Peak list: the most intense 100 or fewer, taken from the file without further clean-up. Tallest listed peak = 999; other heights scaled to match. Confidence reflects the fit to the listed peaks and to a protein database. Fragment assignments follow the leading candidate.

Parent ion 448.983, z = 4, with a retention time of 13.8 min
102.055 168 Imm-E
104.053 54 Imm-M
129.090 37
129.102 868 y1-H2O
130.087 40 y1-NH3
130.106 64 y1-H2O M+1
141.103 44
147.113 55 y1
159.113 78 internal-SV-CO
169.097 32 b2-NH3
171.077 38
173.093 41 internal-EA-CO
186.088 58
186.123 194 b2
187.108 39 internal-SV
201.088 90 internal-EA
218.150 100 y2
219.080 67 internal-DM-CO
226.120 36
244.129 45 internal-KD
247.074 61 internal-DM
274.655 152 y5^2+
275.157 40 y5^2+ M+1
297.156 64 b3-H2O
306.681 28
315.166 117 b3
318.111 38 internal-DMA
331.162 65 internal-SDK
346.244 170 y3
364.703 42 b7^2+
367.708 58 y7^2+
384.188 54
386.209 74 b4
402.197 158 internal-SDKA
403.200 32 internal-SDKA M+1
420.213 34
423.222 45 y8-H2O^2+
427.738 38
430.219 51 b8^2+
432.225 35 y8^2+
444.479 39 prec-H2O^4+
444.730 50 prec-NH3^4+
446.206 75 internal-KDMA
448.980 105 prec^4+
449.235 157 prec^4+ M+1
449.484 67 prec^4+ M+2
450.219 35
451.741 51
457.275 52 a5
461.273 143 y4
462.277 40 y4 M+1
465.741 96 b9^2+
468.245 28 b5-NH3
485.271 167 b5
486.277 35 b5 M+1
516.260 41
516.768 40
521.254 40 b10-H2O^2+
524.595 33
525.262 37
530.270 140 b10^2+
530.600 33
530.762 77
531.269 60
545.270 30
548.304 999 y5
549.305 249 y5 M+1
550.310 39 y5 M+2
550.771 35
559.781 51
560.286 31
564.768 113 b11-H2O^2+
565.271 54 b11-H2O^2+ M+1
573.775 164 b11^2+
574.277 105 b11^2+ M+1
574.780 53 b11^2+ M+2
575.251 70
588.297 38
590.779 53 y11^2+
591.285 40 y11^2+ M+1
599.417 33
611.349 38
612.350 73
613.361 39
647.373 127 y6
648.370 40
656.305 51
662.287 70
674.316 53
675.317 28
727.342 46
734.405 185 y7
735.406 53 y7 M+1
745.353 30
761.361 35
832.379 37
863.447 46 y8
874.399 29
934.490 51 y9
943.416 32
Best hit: GKEAVKDMAESVSDKAK
Posterior probability: 0.99
Mods: none
Molecular formula: C74H129N21O28S
Monoisotopic mass: 1791.9037 Da
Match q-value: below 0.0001
Protein: Uncharacterized protein (Amuc_0883, B2UQI1)
Species: Akkermansia muciniphila
Observed mass: 1791.903 Da
Residues whose order the peaks leave open: G1-K2

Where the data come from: The biological source of the sample is Akkermansia muciniphila ATCC BAA-835. Experimental condition: strain: MucT (ATCC BAA-835); material: cells; medium: basal medium; treatment: vehicle control; time: 21 h. The protease used was trypsin. Mass spectrometer: Orbitrap Exploris 480. Fragmentation method: HCD.